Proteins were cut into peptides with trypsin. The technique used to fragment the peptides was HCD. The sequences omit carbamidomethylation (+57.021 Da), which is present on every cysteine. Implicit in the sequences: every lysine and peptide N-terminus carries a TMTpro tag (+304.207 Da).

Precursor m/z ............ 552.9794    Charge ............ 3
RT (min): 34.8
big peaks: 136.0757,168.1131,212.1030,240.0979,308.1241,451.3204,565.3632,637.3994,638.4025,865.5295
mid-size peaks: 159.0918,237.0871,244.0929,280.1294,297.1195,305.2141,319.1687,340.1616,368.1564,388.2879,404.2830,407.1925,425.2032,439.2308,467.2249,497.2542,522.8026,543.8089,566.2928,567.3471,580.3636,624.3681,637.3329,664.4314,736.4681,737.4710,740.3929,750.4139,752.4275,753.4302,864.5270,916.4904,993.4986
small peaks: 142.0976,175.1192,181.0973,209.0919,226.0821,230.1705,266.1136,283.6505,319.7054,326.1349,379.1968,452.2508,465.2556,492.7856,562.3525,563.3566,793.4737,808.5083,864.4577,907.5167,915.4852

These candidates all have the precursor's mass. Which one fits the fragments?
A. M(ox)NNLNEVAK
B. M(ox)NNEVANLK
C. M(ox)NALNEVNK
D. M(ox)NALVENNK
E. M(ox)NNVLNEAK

C, that is, M(ox)NALNEVNK. Tally of matched b and y ions: 4 for A, 3 for B, 11 for C, 7 for D and 3 for E.

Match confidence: 99%
Fragment ions: tag ion 305.2141; y1 451.3204; b1 452.2508; y2 565.3632; b2 566.2928; b3 637.3329; y3 664.4314; b4 750.4139; y4 793.4737; b5 864.4577; y5 907.5167; b6 993.4986